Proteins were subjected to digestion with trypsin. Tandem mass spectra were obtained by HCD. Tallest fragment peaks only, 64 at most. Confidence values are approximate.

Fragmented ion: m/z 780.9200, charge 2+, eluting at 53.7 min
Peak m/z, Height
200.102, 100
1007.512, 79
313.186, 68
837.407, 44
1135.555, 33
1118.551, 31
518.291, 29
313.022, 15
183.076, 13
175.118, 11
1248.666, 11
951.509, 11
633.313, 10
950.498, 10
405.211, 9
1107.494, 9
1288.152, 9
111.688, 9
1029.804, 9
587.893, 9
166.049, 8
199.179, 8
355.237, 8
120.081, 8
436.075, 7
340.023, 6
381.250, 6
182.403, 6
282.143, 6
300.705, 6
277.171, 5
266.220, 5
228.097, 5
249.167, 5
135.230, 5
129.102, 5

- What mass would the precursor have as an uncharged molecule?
  Using (m/z − 1.00728) × 2, the mass is 1559.825 Da.

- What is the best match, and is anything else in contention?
  AQLLQGLGFN(+0.98)LTER (confidence 0.99)

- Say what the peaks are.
  120.081	immonium F
175.118	y1+
183.076	b2-NH3+
200.102	b2+
313.186	b3+
405.211	y3+
518.291	y4+
633.313	y5+
837.407	y7+
950.498	y8+
951.509	y8+ isotope
1007.512	y9+
1118.551	y10-NH3+

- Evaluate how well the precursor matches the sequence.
  The calculated m/z comes out at 780.9227, for an error of -3.4 ppm.

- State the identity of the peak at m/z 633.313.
  m/z 633.313 is assigned as y5+, that is, the last 5 residues (NLTER), charge 1+.